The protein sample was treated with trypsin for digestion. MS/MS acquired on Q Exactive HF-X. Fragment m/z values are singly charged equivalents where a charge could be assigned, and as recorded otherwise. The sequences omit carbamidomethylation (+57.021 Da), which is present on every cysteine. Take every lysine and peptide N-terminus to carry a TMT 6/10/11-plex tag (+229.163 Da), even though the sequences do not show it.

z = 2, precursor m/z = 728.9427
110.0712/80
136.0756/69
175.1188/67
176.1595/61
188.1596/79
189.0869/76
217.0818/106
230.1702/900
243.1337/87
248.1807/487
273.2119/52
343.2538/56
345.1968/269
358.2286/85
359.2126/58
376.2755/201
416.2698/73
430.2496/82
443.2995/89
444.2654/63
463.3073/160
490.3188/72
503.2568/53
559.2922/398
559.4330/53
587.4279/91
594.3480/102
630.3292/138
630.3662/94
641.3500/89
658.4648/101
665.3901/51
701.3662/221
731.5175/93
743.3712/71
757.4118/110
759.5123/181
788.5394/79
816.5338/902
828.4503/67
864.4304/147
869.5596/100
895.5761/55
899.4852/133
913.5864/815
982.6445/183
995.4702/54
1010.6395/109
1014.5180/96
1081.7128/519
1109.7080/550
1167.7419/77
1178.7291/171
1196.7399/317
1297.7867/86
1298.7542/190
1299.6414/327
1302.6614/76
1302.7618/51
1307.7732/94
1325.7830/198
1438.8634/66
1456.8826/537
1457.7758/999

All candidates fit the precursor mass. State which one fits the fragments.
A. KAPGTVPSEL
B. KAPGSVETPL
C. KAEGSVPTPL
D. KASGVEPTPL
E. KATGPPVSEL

E fits best. Matched ions (b and y): 6 for A, 3 for B, 3 for C, 3 for D and 10 for E.

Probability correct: 99%
Identified fragments:
b(4)	816.5338
whole tag	230.1702
b(5)	913.5864
b(7)	1109.7080
prec	1456.8826
a(7)	1081.7128
b(8)	1196.7399
b(9)	1325.7830
a(6)	982.6445
b(3)	759.5123
b(8)-H2O	1178.7291
b(6)	1010.6395
b(2)	658.4648
b(9)-H2O	1307.7732
a(3)	731.5175
b(1)	587.4279
y(6)	641.3500
y(2)-H2O	243.1337
a(9)	1297.7867
a(4)	788.5394
b(5)-H2O	895.5761
a(1)	559.4330